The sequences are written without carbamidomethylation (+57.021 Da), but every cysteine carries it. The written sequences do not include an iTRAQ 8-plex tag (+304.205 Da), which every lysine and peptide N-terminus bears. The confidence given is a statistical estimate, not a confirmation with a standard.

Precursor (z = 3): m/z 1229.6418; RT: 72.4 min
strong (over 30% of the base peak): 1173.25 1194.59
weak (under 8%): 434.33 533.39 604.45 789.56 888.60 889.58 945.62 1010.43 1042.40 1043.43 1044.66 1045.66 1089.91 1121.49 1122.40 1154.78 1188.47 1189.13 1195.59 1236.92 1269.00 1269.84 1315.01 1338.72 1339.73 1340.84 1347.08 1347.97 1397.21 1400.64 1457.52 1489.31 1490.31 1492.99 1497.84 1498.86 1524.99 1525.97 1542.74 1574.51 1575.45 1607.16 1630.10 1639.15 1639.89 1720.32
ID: EVAGQVGVPLQDLM[Oxidation]VRNDSP[Oxidation]CGTTIGPILASR
Certainty: very low, 20%
Next best: EVAGQVGVPLQDLM[Oxidation]VRNDSPCGTTIGP[Oxidation]ILASR - very low, 5%
These differ only in where the modification sits.
Observed mass: 3685.904 Da
Matched peaks (top candidate):
b1	434.33
b6	888.60
b6 iso1	889.58
b8	1044.66
b8 iso1	1045.66
b18(2+)	1121.49
b10-18	1236.92

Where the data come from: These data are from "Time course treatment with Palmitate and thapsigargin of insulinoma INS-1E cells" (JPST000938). Origin (species): Rattus rattus. Sample details: material: INS-1E insulinoma cells; strain: INS-1E. Proteins were proteolysed with trypsin. Spectra from LTQ Orbitrap Velos, fragmentation method CID. Fragments were measured at unit resolution, so match them within 0.5 m/z.